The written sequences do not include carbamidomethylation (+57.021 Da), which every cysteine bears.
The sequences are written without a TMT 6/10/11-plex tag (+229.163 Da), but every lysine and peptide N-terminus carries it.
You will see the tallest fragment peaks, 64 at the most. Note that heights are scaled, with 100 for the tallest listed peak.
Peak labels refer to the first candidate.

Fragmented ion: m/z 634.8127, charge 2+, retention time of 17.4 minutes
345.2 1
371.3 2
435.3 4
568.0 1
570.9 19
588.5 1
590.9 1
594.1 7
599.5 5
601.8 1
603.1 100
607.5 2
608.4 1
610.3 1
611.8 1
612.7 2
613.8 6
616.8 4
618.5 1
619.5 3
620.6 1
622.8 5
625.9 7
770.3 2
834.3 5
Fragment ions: 435.3 y3 +IM[Oxidation]R, 834.3 b5, 603.1 b3-NH3, 625.9 p-H2O 2+
Match: DQM[Oxidation]VDIM[Oxidation]R (confidence 90%)
Molecular formula: C48[13C]4H90N13[15N]O18S2
Explained intensity: 63%
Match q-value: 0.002
Source protein: Serine-protein kinase ATM (ATM, Q13315)
Measured neutral mass: 1267.611 Da

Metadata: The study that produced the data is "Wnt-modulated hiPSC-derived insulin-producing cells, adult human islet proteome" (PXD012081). The biological source of the sample is Homo sapiens. Experimental condition: run type: fraction series; material: hiPSC-derived pancreatic endocrine cells and adult pancreatic islets (mixed in TMT pool); extract: basic pH reversed-phase peptide fraction. enzyme=trypsin. Instrument used: Orbitrap Fusion. Fragmentation used: CID. The fragment scans are low resolution (about ±0.5 m/z).